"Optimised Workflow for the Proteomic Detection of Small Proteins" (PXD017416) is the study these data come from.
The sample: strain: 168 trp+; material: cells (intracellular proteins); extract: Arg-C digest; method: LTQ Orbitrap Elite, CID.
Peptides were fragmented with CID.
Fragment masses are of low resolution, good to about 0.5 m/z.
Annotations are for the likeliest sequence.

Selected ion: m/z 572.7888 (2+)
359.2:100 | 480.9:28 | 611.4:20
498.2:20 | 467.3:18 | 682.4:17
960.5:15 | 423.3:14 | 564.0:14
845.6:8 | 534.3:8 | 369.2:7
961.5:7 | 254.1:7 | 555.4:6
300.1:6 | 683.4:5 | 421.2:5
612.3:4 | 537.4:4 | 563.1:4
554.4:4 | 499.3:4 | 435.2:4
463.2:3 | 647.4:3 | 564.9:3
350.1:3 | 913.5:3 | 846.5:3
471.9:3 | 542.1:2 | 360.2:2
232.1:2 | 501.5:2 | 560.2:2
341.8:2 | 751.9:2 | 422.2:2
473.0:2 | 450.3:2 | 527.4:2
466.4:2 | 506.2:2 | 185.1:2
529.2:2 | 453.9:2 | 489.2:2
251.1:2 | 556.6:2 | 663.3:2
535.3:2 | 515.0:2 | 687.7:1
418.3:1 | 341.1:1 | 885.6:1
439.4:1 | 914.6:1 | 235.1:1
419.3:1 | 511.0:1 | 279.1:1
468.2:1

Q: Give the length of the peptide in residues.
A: It has 10 residues.

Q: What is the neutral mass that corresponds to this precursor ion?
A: By the relation M = (m/z − 1.00728) × 2, M is 1143.563 Da.

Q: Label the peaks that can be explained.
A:
232.1	y2
300.1	b3
341.8	y6 2+
369.2	y3
423.3	y7 2+
435.2	a4
463.2	b4
480.9	y8 2+
498.2	y4
499.3	y4 M+1
534.3	b5
535.3	b5 M+1
537.4	y9 2+
564.0	precursor-H2O 2+
611.4	y5
612.3	y5 M+1
647.4	b6
682.4	y6
683.4	y6 M+1
845.6	y7
846.5	y7 M+1
913.5	b8
914.6	b8 M+1
960.5	y8
961.5	y8 M+1

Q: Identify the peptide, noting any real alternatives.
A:
- AIDYAIEHGR (almost certain, 99%)

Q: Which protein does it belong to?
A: Isocitrate dehydrogenase [NADP] (icd, P39126), residues 204 to 213.

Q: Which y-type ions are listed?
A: y2, y3, y4, y5, y6, y7, y8 and y9.

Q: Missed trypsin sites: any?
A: No.